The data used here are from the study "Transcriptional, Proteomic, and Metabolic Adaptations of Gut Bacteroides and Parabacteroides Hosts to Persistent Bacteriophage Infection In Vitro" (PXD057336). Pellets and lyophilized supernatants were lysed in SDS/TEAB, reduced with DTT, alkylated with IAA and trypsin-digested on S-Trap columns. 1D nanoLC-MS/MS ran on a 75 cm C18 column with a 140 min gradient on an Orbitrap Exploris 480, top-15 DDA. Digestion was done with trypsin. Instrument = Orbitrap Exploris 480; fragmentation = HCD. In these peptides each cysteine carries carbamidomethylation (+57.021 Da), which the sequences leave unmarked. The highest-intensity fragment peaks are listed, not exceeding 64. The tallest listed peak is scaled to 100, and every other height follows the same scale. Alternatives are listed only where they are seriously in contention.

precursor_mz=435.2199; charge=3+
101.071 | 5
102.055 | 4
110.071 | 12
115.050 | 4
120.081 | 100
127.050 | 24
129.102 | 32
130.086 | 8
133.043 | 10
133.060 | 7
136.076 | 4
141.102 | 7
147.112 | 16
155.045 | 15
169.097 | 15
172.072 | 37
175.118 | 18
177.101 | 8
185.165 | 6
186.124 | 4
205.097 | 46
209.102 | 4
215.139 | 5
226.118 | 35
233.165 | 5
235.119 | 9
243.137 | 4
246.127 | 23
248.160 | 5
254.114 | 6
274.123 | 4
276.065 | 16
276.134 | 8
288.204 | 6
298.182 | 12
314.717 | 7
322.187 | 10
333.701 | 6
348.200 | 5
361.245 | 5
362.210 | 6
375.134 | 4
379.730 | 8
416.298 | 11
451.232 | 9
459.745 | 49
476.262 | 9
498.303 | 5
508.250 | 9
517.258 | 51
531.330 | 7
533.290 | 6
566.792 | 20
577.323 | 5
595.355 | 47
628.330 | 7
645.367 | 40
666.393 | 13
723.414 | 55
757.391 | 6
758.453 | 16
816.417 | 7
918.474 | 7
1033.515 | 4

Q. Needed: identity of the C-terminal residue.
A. Arginine (R).

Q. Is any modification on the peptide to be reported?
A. Nope.

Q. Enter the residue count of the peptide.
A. 11 residues.

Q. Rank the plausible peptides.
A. GNVDCINDKLR (secure)

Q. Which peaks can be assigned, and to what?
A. y8(2+) = 517.258; y7(2+) = 459.745; y5 = 645.367; b2 = 172.072; y9(2+) = 566.792; y1 = 175.118; y6 = 758.453; b2-NH3 = 155.045; y3 = 416.298; imm. C(cam) = 133.043; y8-H2O(2+) = 508.250; y7-NH3(2+) = 451.232; y6(2+) = 379.730; y4 = 531.330; y2 = 288.204; b3-NH3 = 254.114; y8 = 1033.515; internal VDC = 375.134
Likely interfering peptide: FGAPHITK, 2+, precursor 435.74. Ions: y1 = 147.112; b2 = 205.097; y2 = 248.160; b3 = 276.134; y3 = 361.245; y4 = 498.303; y5 = 595.355; y6 = 666.393; y7 = 723.414